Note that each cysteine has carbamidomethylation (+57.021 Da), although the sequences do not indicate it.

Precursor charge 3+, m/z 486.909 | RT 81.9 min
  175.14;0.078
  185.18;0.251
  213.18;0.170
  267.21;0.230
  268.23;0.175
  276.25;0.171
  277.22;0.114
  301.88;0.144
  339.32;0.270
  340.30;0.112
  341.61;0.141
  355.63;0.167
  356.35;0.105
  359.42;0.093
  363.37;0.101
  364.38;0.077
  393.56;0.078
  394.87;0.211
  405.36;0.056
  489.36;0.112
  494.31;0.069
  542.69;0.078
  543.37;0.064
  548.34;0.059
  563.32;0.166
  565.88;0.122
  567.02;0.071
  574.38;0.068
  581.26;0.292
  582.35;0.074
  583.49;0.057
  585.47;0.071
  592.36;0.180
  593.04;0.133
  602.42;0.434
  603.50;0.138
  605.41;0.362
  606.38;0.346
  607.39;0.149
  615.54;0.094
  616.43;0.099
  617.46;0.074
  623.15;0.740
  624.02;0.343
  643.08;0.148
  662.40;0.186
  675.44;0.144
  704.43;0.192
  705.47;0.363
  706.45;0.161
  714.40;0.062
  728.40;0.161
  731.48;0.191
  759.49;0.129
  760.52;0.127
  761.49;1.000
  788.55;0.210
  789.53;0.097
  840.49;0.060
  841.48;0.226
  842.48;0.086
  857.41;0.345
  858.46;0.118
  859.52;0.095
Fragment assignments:
175.14 → y1
276.25 → y2
301.88 → y5^2
489.36 → y4
494.31 → b5
542.69 → b10^2
563.32 → b6-18
581.26 → b6
582.35 → b6 13C
585.47 → y5-17
592.36 → b11^2
602.42 → y5
603.50 → y5 13C
643.08 → b12^2
714.40 → y6-17
728.40 → b7
731.48 → y6
857.41 → b8
858.46 → b8 13C
Possible identities: {"HAPMGSFEINVTR": "confident, 99%"}
Modifications: none | Intensity explained: 27% | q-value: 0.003 | Taxon: Bdellovibrio bacteriovorus | Observed mass: 1457.705 Da

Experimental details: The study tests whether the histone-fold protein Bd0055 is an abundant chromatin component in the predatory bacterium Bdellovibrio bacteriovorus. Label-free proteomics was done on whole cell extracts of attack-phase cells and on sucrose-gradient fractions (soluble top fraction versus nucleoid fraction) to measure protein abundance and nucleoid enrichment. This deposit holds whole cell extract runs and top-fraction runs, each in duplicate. Conditions of this sample: organism: Bdellovibrio bacteriovorus; material: cells; extract: sucrose gradient top fraction (soluble cytosolic proteins); method: LTQ Orbitrap Velos, CID, 120 min stepped gradient. The peptides result from digestion with trypsin. Ion dissociation was performed by CID. Fragments were measured at unit resolution, so match them within 0.5 m/z.